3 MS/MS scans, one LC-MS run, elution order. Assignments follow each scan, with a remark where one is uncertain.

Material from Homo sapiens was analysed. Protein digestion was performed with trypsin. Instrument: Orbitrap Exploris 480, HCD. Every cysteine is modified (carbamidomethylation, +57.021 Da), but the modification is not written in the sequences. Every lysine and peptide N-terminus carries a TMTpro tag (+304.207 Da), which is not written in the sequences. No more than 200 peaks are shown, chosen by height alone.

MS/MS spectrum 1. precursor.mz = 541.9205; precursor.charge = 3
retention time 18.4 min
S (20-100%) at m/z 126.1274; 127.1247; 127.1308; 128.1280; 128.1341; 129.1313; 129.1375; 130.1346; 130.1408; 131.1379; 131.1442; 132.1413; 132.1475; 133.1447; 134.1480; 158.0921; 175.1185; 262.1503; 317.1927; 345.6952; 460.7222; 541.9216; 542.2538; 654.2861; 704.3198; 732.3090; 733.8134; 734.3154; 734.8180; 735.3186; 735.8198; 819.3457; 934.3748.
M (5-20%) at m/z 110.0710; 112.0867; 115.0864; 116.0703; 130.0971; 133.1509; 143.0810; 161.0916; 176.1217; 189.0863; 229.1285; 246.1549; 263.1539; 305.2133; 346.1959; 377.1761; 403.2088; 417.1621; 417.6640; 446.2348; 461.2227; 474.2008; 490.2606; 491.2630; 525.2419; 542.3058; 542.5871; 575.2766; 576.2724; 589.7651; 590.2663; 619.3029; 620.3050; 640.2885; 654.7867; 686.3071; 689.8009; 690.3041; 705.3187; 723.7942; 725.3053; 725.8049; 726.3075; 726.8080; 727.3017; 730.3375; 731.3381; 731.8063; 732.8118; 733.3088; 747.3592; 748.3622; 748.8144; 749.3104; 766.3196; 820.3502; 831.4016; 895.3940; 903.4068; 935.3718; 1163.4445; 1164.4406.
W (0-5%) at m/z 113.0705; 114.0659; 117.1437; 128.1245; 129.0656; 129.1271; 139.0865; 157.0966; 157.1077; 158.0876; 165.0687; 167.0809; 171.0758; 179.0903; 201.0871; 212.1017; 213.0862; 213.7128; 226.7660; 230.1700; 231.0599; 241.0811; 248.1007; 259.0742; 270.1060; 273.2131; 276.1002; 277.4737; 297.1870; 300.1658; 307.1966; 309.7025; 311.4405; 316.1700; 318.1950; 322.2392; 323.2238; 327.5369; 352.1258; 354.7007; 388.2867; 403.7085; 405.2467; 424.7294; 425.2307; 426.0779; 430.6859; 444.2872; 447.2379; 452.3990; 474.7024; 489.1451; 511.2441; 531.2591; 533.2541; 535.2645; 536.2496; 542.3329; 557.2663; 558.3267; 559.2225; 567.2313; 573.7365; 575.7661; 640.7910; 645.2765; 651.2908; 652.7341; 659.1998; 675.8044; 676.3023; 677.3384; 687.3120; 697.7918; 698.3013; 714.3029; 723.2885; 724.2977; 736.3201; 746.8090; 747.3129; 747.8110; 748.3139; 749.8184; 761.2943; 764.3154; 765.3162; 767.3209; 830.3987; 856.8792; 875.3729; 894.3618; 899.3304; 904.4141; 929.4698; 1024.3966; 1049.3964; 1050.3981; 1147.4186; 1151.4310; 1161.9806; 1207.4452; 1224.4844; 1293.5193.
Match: RNDDDEEEAAR
Estimated confidence: 99%
Theoretical neutral mass: 1622.7457 Da; From protein: Caldesmon (CALD1, Q05682); Species: Homo sapiens; Order not fixed by the main ion series: none
Peak labels:
ion	m/z
y1	175.1185
y2	246.1549
y3	317.1927
y4	446.2348
y5	575.2766
y6	704.3198
y7	819.3457
y8	934.3748
y9	1049.3964
y10	1163.4445
b3++	345.6952
b4++	403.2088
b5++	460.7222
b6++	525.2419
b7++	589.7651
b8++	654.2861
b9++	689.8009
y1-H2O	157.1077
y1-NH3	158.0921
y2-NH3	229.1285
y3-NH3	300.1658
y5-H2O	557.2663
y6-H2O	686.3071
b2-NH3	558.3267
b5-NH3	903.4068
b8-H2O++	645.2765
parent-NH3+++	536.2496
parent+++	541.9216
internal DDEE	489.1451
immonium R-NH3	112.0867
tag ion	305.2133
tag reporter	126.1274
tag reporter	127.1247
tag reporter	127.1308
tag reporter	128.1245
tag reporter	128.1280
tag reporter	128.1341
tag reporter	129.1271
tag reporter	129.1313
tag reporter	129.1375
tag reporter	130.1346
tag reporter	130.1408
tag reporter	131.1379
tag reporter	131.1442
tag reporter	132.1413
tag reporter	132.1475
tag reporter	133.1447
tag reporter	133.1509
tag reporter	134.1480
y1 isotope	176.1217
y3 isotope	318.1950
b3++ isotope	346.1959
b4++ isotope	403.7085
y4 isotope	447.2379
b5++ isotope	461.2227
parent+++ isotope	542.2538
parent+++ 2nd isotope	542.5871
b7++ isotope	590.2663
b8++ isotope	654.7867
y6-H2O isotope	687.3120
b9++ isotope	690.3041
y6 isotope	705.3187
y7 isotope	820.3502
b5-NH3 isotope	904.4141
y8 isotope	935.3718
y10 isotope	1164.4406

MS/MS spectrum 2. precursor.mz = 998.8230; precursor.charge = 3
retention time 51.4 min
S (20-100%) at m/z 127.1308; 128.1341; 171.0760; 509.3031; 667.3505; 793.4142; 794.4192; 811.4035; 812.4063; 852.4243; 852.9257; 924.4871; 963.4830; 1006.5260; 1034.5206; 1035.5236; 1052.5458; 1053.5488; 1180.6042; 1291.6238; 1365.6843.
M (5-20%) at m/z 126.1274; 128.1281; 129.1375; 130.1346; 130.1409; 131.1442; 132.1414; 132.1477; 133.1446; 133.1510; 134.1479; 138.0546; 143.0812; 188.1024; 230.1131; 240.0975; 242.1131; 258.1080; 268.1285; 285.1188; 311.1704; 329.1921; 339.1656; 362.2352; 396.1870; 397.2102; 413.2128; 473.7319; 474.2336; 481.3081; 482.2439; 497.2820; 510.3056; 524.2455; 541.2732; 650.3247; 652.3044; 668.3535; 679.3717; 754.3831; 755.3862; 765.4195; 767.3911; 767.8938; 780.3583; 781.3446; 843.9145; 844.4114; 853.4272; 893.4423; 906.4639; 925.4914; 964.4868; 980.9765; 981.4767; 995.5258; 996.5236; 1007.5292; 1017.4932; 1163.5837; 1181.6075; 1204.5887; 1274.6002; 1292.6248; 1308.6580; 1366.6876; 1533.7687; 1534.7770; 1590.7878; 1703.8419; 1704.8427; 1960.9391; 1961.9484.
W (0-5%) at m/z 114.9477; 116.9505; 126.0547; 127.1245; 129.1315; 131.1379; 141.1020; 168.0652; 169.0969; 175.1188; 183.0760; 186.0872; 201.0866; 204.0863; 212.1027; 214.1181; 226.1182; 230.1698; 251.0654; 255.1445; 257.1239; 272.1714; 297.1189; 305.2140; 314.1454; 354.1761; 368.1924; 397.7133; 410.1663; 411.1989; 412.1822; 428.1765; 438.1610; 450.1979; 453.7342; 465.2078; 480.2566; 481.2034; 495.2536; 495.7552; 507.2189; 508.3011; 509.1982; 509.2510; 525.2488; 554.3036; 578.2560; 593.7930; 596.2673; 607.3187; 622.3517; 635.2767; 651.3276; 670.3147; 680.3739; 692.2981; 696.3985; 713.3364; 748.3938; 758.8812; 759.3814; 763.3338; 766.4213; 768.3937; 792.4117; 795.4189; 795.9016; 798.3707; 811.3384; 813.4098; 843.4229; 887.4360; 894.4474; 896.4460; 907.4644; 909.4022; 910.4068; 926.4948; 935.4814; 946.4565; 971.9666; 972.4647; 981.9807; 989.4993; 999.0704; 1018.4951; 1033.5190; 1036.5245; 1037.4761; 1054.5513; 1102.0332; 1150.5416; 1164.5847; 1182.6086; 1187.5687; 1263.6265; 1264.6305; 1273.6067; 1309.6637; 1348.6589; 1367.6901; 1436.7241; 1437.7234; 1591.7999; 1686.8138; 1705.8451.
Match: GFP(ox)GNP(ox)GAP(ox)GSP(ox)GPAGQQGAIGSP(ox)GPAGPR
Estimated confidence: 75%
Runners-up: anything else 25%
Peak labels:
ion	m/z
y1	175.1188
y2	272.1714
y3	329.1921
y5	497.2820
y6	554.3036
y7	667.3505
y8	754.3831
y9	811.4035
y10	924.4871
y11	995.5258
y12	1052.5458
y13	1180.6042
y14	1308.6580
y15	1365.6843
y16	1436.7241
y17	1533.7687
y17++	767.3911
y18	1590.7878
y18++	795.9016
y19	1703.8419
y19++	852.4243
y22	1960.9391
y22++	980.9765
b1	362.2352
b2	509.3031
b3	622.3517
b4	679.3717
b5	793.4142
b6	906.4639
b7	963.4830
b8	1034.5206
b10	1204.5887
b11	1291.6238
b16	1686.8138
y2-NH3	255.1445
y5-NH3	480.2566
y7-NH3	650.3247
y13-NH3	1163.5837
y15-NH3	1348.6589
y17-NH3++	758.8812
y19-H2O++	843.4229
y19-NH3++	843.9145
y22-H2O++	971.9666
y22-NH3++	972.4647
b7-NH3	946.4565
b8-NH3	1017.4932
b10-NH3	1187.5687
b11-H2O	1273.6067
b11-NH3	1274.6002
a2	481.3081
a5	765.4195
a8	1006.5260
a11	1263.6265
internal PA-CO	141.1020
internal P(ox)G-CO	143.0812
internal PA	169.0969
internal P(ox)G	171.0760
internal SP(ox)-H2O	183.0760
internal GQ	186.0872
internal SP(ox)	201.0866
internal GPA	226.1182
internal P(ox)GS-H2O	240.0975
internal P(ox)GA	242.1131
internal QQ	257.1239
internal P(ox)GS	258.1080
internal P(ox)GP	268.1285
internal P(ox)GN	285.1188
internal GQQ	314.1454
internal P(ox)GPA	339.1656
internal PAGQ	354.1761
internal P(ox)GPAG	396.1870
internal P(ox)GAP(ox)G	412.1822
internal P(ox)GSP(ox)G	428.1765
internal P(ox)GPAGQ	524.2455
tag ion	305.2140
tag reporter	126.1274
tag reporter	127.1245
tag reporter	127.1308
tag reporter	128.1281
tag reporter	128.1341
tag reporter	129.1315
tag reporter	129.1375
tag reporter	130.1346
tag reporter	130.1409
tag reporter	131.1379
tag reporter	131.1442
tag reporter	132.1414
tag reporter	132.1477
tag reporter	133.1446
tag reporter	133.1510
tag reporter	134.1479
b2 isotope	510.3056
internal P(ox)GPAGQ isotope	525.2488
y7-NH3 isotope	651.3276
y7 isotope	668.3535
b4 isotope	680.3739
y8 isotope	755.3862
y17-NH3++ isotope	759.3814
a5 isotope	766.4213
y17++ isotope	767.8938
y17++ 2nd isotope	768.3937
b5 isotope	794.4192
b5 2nd isotope	795.4189
y9 isotope	812.4063
y9 2nd isotope	813.4098
y19-NH3++ isotope	844.4114
y19++ isotope	852.9257
y19++ 2nd isotope	853.4272
b6 isotope	907.4644
y10 isotope	925.4914
y10 2nd isotope	926.4948
b7 isotope	964.4868
y22++ isotope	981.4767
y22++ 2nd isotope	981.9807
y11 isotope	996.5236
a8 isotope	1007.5292
b8-NH3 isotope	1018.4951
b8 isotope	1035.5236
b8 2nd isotope	1036.5245
y12 isotope	1053.5488
y12 2nd isotope	1054.5513
y13-NH3 isotope	1164.5847
y13 isotope	1181.6075
y13 2nd isotope	1182.6086
a11 isotope	1264.6305
b11 isotope	1292.6248
y14 isotope	1309.6637
y15 isotope	1366.6876
y15 2nd isotope	1367.6901
y16 isotope	1437.7234
y17 isotope	1534.7770
y18 isotope	1591.7999
y19 isotope	1704.8427
y19 2nd isotope	1705.8451
y22 isotope	1961.9484

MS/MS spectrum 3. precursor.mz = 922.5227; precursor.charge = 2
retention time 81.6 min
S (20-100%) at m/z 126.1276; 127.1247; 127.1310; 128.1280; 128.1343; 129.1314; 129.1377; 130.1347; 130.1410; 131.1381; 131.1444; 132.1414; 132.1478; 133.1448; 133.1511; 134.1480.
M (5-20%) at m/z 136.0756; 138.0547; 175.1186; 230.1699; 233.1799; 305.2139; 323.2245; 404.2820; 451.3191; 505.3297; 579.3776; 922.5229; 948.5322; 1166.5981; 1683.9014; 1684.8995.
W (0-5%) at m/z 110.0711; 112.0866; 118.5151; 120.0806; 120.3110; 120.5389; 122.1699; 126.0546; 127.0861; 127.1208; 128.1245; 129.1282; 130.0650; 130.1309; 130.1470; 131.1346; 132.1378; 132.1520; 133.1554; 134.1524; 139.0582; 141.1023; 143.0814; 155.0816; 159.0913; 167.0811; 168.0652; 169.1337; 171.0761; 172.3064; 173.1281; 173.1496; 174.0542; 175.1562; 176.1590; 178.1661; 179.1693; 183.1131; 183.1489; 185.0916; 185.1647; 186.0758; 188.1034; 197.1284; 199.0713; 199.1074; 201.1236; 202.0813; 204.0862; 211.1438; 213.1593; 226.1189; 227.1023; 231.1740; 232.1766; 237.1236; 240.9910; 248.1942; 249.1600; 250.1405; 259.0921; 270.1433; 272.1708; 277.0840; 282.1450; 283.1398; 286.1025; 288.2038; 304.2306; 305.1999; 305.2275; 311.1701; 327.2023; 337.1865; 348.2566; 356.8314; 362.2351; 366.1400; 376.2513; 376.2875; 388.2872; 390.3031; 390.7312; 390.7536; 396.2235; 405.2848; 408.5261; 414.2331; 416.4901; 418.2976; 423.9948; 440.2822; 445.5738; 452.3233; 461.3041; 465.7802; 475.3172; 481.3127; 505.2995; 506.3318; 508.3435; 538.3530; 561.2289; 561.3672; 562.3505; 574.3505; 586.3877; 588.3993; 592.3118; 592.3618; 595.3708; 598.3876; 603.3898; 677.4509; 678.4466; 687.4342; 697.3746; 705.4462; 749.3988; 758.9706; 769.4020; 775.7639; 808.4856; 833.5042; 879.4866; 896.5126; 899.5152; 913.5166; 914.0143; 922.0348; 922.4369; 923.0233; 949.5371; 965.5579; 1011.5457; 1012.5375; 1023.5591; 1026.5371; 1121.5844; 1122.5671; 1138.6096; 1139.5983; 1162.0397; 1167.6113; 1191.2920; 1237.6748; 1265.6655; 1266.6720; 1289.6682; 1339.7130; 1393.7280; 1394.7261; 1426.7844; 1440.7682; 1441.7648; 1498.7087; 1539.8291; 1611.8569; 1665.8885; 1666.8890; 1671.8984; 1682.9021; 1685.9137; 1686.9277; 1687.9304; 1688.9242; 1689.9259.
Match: VTSIQDW(diox)VQK
Estimated confidence: 90%
Theoretical neutral mass: 1843.0337 Da; From protein: Haptoglobin (HP, P00738); Species: Homo sapiens; Order not fixed by the main ion series: none
Peak labels:
ion	m/z
y1	451.3191
y2	579.3776
y3	678.4466
y4	896.5126
y5	1011.5457
y6	1139.5983
y8	1339.7130
y9	1440.7682
b1	404.2820
b2	505.3297
b3	592.3618
b4	705.4462
b5	833.5042
b6	948.5322
b7	1166.5981
b8	1265.6655
b9	1393.7280
y2-H2O	561.3672
y2-NH3	562.3505
y4-NH3	879.4866
y6-H2O	1121.5844
y6-NH3	1122.5671
b3-H2O	574.3505
b4-H2O	687.4342
a1	376.2875
a4	677.4509
a7	1138.6096
a8	1237.6748
parent-H2O++	913.5166
parent-NH3++	914.0143
parent++	922.5229
internal SI-CO	173.1281
internal SI-H2O	183.1131
internal SI	201.1236
internal QDW(diox)V	561.2289
immonium W	159.0913
tag ion	305.2139
tag reporter	126.1276
tag reporter	127.1208
tag reporter	127.1247
tag reporter	127.1310
tag reporter	128.1245
tag reporter	128.1280
tag reporter	128.1343
tag reporter	129.1282
tag reporter	129.1314
tag reporter	129.1377
tag reporter	130.1309
tag reporter	130.1347
tag reporter	130.1410
tag reporter	130.1470
tag reporter	131.1346
tag reporter	131.1381
tag reporter	131.1444
tag reporter	132.1378
tag reporter	132.1414
tag reporter	132.1478
tag reporter	132.1520
tag reporter	133.1448
tag reporter	133.1511
tag reporter	133.1554
tag reporter	134.1480
tag reporter	134.1524
b1 isotope	405.2848
y1 isotope	452.3233
b2 isotope	506.3318
parent++ isotope	923.0233
b6 isotope	949.5371
b7 isotope	1167.6113
b8 isotope	1266.6720
b9 isotope	1394.7261
y9 isotope	1441.7648